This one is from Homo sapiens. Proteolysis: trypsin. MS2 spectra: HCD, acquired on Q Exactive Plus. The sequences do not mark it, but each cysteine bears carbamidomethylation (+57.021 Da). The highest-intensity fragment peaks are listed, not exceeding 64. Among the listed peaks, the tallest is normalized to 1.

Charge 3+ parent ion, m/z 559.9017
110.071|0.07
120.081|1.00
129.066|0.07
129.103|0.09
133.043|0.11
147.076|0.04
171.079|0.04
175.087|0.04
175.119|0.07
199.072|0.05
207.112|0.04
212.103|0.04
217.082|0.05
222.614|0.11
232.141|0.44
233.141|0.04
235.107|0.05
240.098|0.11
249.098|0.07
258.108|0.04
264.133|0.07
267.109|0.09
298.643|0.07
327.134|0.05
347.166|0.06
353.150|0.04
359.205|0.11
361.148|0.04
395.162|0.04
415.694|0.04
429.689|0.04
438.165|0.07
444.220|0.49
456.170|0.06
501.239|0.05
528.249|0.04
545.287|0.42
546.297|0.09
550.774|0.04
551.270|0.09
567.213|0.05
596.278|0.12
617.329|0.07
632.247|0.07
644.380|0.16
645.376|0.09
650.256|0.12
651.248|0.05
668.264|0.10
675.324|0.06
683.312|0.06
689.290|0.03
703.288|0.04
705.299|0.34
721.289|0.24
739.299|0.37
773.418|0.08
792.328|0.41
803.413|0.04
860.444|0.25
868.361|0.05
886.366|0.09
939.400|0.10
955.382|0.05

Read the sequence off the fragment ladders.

With a charge of 3+, the precursor at m/z 559.9017 amounts to 1676.683 Da as a neutral molecule.

y series, C-terminal end first, starting from the mass of water plus a proton (19.018):
y1 175.119: +156.101 = R
y2 232.141: +57.022 = G
y3 347.166: +115.025 = D
y4 444.220: +97.054 = P
y6 705.299: +261.079 = a gap that could be C(+57.02) + T, or M(+15.99) + N
y7 792.328: +87.029 = S
y8 939.400: +147.072 = F
Intact peptide (MH+) less the final y ion: 738.29 = a gap of unknown composition

In the b series, reading runs from the N-terminus and begins at a proton (1.007):
b2 267.109: +266.102 = a gap that could be E + H
b3 395.162: +128.053 = Q
b5 567.213: +172.051 = a gap that could be D + G
b6 668.264: +101.051 = T
b7 739.299: +71.035 = A
b8 886.366: +147.067 = F

Combined: <266.102>Q<172.051>TAFS<261.079>PDGR. These steps give only the mass of each gap.

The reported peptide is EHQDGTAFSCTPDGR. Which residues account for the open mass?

266.102: EH, 266.102 by calculation
172.051: DG, 172.048 by calculation
261.079: C[+57.0215]T, 261.078 by calculation
Its calculated mass is 1676.685 Da, and the precursor gives 1676.683.

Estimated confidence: 99%
What each peak is:
- 110.071: immonium H
- 120.081: immonium F
- 133.043: immonium C(cam)
- 175.119: y1
- 207.112: internal FS-CO
- 222.614: y4++
- 232.141: y2
- 235.107: internal FS
- 249.098: b2-H2O
- 264.133: y5-H2O++
- 267.109: b2
- 347.166: y3
- 353.150: y6++
- 361.148: b7-H2O++
- 395.162: b3
- 444.220: y4
- 567.213: b5
- 650.256: b6-H2O
- 668.264: b6
- 705.299: y6
- 721.289: b7-H2O
- 739.299: b7
- 792.328: y7
- 868.361: b8-H2O
- 886.366: b8
- 939.400: y8
- 955.382: b9-H2O